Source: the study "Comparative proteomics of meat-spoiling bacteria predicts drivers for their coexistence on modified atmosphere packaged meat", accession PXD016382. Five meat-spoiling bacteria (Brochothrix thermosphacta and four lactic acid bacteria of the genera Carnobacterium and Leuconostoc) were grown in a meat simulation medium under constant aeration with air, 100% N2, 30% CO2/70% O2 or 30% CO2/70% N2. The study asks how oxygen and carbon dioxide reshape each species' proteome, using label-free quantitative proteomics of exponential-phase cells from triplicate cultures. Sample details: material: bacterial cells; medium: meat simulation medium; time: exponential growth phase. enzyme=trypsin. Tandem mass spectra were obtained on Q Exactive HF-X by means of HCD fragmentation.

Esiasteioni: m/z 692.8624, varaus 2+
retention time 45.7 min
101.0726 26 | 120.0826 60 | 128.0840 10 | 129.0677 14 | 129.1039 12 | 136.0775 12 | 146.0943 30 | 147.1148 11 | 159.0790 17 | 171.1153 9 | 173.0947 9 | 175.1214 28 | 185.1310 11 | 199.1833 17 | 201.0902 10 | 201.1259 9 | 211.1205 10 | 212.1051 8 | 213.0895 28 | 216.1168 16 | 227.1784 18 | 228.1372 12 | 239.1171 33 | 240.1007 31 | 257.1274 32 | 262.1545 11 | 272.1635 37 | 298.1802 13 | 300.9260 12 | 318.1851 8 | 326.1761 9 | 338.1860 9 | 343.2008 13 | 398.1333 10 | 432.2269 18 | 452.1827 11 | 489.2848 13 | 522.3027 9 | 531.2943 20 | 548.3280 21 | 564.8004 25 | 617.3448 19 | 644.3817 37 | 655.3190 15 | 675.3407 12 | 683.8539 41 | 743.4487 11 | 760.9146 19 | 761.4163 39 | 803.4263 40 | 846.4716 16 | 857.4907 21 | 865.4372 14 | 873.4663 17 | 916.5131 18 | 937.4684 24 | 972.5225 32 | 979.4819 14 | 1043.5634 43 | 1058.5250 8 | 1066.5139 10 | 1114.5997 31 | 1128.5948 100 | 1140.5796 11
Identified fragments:
  175.1214 y1
  262.1545 y2
  489.2848 y4
  617.3448 y5
  803.4263 y6
  916.5131 y7
  1128.5948 y9
  564.8004 y9++
  257.1274 b2
  239.1171 b2-H2O
  240.1007 b2-NH3
  452.1827 b4-NH3
  101.0726 a1
  683.8539 p-H2O++
  326.1761 internal PDI
Best match: QQPDIWQQVSR
How sure: 99%
Other candidates: none
PTMs: none | Formula: C60H93N19O19 | Theoretical neutral mass: 1383.6895 Da | Matched intensity: 34% | Bond coverage: 7 of 10 | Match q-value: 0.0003 | Observed mass: 1383.710 Da
Further peaks fit a co-eluting peptide: SALAADNVLVQER (2+, m/z 693.38): b2 159.0790, b3 272.1635, b4 343.2008, y3 432.2269, y4 531.2943, y5 644.3817, y6 743.4487, y7 857.4907, y8 972.5225, y9 1043.5634, y10 1114.5997